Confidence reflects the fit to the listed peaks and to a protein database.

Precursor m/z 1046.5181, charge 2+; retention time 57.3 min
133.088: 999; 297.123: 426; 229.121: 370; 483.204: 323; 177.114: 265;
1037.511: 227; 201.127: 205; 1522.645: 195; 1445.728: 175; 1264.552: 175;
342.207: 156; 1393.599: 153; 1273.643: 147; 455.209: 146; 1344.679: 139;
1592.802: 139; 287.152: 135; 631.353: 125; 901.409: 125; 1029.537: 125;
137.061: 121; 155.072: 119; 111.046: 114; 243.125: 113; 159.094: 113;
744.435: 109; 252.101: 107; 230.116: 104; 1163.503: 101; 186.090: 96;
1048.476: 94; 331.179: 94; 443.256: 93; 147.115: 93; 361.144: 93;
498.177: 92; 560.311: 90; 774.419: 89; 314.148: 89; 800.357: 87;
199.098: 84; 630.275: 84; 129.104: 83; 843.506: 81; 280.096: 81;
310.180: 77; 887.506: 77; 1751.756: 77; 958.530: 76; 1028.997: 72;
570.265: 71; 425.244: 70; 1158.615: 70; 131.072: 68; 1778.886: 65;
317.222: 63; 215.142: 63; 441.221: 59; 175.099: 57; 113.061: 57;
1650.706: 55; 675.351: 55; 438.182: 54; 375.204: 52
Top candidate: [+57.0215]-QQWFTADEADVLANEGLK
Probability: 0.75
Alternative assignments: another sequence or form 0.25
Measured neutral mass: 2091.022 Da
Ion assignments:
y(1)-H2O	129.104
y(1)	147.115
imm(W)	159.094
b(1)	186.090
b(2)-NH3	297.123
b(2)	314.148
y(3)	317.222
b(3)-NH3	483.204
y(5)	560.311
b(4)-NH3	630.275
y(6)	631.353
y(7)	744.435
y(8)	843.506
y(9)	958.530
precursor-H2O(2+)	1037.511
y(11)	1158.615
y(12)	1273.643
y(13)	1344.679
y(14)	1445.728
y(15)	1592.802
y(16)	1778.886

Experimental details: The protease here was trypsin. The mass spectrometer used was Q Exactive HF-X, with HCD as the fragmentation method.